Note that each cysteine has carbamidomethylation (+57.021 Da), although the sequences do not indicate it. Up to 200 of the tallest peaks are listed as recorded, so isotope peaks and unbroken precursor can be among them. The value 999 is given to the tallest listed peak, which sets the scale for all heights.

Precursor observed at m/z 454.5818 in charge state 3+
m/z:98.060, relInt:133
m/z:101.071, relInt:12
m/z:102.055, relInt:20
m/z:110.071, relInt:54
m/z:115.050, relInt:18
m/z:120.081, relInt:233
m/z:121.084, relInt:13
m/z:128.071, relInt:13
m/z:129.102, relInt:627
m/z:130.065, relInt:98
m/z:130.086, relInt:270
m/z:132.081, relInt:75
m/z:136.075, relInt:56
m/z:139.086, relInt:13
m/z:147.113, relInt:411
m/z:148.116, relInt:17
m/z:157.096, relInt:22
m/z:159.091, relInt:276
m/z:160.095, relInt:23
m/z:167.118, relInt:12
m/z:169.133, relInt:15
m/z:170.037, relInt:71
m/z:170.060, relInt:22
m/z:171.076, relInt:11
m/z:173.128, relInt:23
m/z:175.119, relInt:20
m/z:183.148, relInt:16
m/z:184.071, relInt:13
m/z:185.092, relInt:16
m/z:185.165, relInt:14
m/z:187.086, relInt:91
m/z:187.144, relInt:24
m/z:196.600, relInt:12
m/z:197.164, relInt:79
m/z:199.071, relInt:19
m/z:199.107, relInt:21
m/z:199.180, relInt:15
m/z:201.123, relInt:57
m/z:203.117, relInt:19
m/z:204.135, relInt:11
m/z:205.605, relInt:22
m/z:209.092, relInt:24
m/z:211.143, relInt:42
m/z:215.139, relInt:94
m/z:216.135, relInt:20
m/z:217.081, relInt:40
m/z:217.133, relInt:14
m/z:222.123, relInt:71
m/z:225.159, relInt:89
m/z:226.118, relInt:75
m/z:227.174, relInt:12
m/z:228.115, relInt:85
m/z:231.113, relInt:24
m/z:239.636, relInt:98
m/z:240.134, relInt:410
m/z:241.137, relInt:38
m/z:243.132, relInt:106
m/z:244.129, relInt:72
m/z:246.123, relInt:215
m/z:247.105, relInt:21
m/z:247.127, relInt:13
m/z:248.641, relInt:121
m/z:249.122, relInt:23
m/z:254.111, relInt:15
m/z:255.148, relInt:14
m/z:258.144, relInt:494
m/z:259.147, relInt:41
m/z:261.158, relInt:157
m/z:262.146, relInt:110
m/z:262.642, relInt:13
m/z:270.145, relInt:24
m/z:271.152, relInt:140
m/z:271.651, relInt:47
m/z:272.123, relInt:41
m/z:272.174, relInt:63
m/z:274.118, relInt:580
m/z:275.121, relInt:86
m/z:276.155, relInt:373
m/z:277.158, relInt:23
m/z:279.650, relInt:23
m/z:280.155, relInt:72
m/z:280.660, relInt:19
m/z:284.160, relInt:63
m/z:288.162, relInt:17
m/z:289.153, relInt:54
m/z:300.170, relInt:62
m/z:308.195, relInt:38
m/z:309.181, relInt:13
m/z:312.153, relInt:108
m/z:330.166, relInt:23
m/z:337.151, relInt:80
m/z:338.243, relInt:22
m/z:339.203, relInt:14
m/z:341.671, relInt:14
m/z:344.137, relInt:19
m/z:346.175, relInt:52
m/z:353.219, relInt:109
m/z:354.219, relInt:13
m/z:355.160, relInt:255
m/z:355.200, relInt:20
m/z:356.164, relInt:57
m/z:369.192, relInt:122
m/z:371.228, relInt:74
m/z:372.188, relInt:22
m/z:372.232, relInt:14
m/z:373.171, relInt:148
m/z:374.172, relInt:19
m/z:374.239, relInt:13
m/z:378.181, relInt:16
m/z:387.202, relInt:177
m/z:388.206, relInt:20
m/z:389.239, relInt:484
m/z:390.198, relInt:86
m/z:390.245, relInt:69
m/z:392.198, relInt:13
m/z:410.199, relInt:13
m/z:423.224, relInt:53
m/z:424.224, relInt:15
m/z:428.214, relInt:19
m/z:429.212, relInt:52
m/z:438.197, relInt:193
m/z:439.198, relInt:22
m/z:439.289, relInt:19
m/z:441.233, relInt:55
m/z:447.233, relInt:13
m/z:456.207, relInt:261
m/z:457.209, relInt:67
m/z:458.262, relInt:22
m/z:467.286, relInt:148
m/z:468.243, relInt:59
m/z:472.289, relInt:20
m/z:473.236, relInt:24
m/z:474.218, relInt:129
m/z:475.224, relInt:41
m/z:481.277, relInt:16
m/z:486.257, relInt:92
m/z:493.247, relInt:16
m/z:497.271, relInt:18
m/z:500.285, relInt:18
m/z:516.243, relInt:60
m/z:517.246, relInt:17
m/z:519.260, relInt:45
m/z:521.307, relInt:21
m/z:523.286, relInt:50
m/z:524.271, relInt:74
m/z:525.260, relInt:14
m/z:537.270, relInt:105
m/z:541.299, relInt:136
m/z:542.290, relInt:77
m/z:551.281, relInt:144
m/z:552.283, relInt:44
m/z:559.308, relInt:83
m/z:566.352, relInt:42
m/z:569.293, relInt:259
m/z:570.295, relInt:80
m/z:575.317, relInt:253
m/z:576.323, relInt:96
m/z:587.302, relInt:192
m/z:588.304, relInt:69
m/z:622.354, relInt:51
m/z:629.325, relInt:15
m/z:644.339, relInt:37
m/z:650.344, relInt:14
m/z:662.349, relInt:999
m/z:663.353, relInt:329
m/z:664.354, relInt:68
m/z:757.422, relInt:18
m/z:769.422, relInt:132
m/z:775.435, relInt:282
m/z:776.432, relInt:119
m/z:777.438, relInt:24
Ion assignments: 147.113 = y1, 276.155 = y2, 389.239 = y3, 575.317 = y4, 288.162 = y4++, 662.349 = y5, 775.435 = y6, 258.144 = b2, 373.171 = b3, 187.086 = b3++, 474.218 = b4, 587.302 = b5, 129.102 = y1-H2O, 130.086 = y1-NH3, 371.228 = y3-H2O, 279.650 = y4-NH3++, 644.339 = y5-H2O, 757.422 = y6-H2O, 240.134 = b2-H2O, 355.160 = b3-H2O, 456.207 = b4-H2O, 569.293 = b5-H2O, 102.055 = a1, 559.308 = a5, 173.128 = IS-CO internal, 187.144 = TI-CO internal, 199.071 = DT-H2O internal, 199.180 = II-CO internal, 201.123 = IS internal, 215.139 = TI internal, 216.135 = KD-CO internal, 217.081 = DT internal, 227.174 = II internal, 243.132 = LE internal, 244.129 = KD internal, 246.123 = SW-CO internal, 272.174 = WL-CO internal, 274.118 = SW internal, 300.170 = WL internal, 312.153 = DTI-H2O internal, 330.166 = DTI internal, 369.192 = ISW-H2O internal, 387.202 = ISW internal, 429.212 = WLE internal, 458.262 = KDTI internal, 500.285 = IISW internal, 516.243 = SWLE internal, 159.091 = immonium W, 148.116 = y1 isotope, 160.095 = immonium W isotope, 241.137 = b2-H2O isotope, 247.127 = SW-CO internal isotope, 259.147 = b2 isotope, 275.121 = SW internal isotope, 277.158 = y2 isotope, 356.164 = b3-H2O isotope, 372.232 = y3-H2O isotope, 374.172 = b3 isotope, 388.206 = ISW internal isotope, 390.245 = y3 isotope, 457.209 = b4-H2O isotope, 475.224 = b4 isotope, 517.246 = SWLE internal isotope, 570.295 = b5-H2O isotope, 576.323 = y4 isotope, 588.304 = b5 isotope, 663.353 = y5 isotope, 664.354 = y5 2nd isotope, 776.432 = y6 isotope, 777.438 = y6 2nd isotope
Candidate peptides:
- EKDTIISWLEK, very high, 99%
Mods: none
Mass error: -0.2 ppm
Backbone bonds with an ion: 9 of 10
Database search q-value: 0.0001
Source protein: Protein disulfide-isomerase (5565441, Q1HR78)
Protein positions: 123-133
Residues whose order the peaks leave open: E1-K2

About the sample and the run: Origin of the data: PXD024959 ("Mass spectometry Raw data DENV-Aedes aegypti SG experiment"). Species in the dataset: Aedes aegypti and Dengue virus. The digestion used trypsin.